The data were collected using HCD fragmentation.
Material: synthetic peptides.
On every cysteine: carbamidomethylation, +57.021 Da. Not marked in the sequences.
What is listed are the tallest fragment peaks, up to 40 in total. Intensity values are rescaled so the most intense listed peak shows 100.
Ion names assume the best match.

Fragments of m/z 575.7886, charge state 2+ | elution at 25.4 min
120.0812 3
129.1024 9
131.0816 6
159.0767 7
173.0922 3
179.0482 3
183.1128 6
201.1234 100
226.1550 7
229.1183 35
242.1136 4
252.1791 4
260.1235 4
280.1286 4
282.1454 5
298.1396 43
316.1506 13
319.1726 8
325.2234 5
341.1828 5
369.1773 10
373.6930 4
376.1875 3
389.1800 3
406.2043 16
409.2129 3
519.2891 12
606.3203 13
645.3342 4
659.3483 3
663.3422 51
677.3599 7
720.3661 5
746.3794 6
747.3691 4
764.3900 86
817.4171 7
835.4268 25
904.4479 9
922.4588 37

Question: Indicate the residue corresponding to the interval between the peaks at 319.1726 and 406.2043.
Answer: gap=87.0317; residue=serine (S); residue mass=87.0320

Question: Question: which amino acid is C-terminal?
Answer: It is serine (S).

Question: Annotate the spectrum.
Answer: 319.1726: y3+; 406.2043: y4+; 519.2891: y5+; 606.3203: y6+; 663.3422: y7+; 764.3900: y8+; 835.4268: y9+; 922.4588: y10+; 229.1183: b2+; 316.1506: b3+; 389.1800: y4-NH3+; 645.3342: y7-H2O+; 746.3794: y8-H2O+; 747.3691: y8-NH3+; 373.6930: y8-H2O++; 817.4171: y9-H2O+; 409.2129: y9-H2O++; 904.4479: y10-H2O+; 298.1396: b3-H2O+; 369.1773: b4-H2O+; 201.1234: a2+; 131.0816: int. SA-CO; 159.0767: int. SA; 173.0922: int. AT; 242.1136: int. SAT-H2O; 260.1235: int. SAT

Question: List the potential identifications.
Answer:
  DLSATGSLSGRS (prob. 99%)

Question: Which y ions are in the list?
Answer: y3, y4, y5, y6, y7, y8, y9 and y10.

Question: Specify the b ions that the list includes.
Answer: b2 and b3.

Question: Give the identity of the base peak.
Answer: m/z 201.1234 is labelled a2+, which refers to the first 2 residues (DL), charge 1+, minus CO.

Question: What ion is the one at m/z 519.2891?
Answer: At m/z 519.2891 the ion is y5+, which denotes the last 5 residues (LSGRS), charge 1+.